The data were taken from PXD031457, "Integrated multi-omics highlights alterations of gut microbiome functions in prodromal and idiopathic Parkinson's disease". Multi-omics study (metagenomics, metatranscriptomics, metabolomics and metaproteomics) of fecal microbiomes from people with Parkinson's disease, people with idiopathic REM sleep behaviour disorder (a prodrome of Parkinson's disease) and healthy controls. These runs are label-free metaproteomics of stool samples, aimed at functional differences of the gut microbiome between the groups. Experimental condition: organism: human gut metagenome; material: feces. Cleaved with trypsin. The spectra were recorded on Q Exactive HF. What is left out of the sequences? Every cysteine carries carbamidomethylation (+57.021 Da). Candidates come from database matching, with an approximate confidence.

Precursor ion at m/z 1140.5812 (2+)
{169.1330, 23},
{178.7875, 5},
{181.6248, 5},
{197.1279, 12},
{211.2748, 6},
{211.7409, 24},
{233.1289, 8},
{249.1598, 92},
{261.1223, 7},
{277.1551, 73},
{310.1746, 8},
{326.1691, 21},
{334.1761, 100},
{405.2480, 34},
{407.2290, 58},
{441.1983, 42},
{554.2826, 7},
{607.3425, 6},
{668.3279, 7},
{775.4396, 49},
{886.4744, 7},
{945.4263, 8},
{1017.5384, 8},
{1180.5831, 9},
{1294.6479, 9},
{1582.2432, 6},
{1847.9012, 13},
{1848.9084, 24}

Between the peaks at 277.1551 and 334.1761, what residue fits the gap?
Spacing 57.0210 -> glycine (G), residue mass 57.0215.

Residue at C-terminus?
Lysine (K)

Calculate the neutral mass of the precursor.
The m/z less the proton mass (1.00728), all multiplied by 2, is 2279.148 Da.

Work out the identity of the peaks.
y2 310.1746; y3 407.2290; y5 607.3425; y7 775.4396; y9 1017.5384; y10 1180.5831; y11 1294.6479; y16 1847.9012; b2 277.1551; b3 334.1761; y8-NH3 886.4744; a2 249.1598; internal VP-CO 169.1330; internal VP 197.1279; internal PY-CO 233.1289; internal PY 261.1223; internal PVE 326.1691; internal PVED 441.1983; internal PVEDI 554.2826; internal PVEDIN 668.3279; y16 13C 1848.9084

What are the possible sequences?
1. YIGVPVEDINYNQPASLPYK	0.99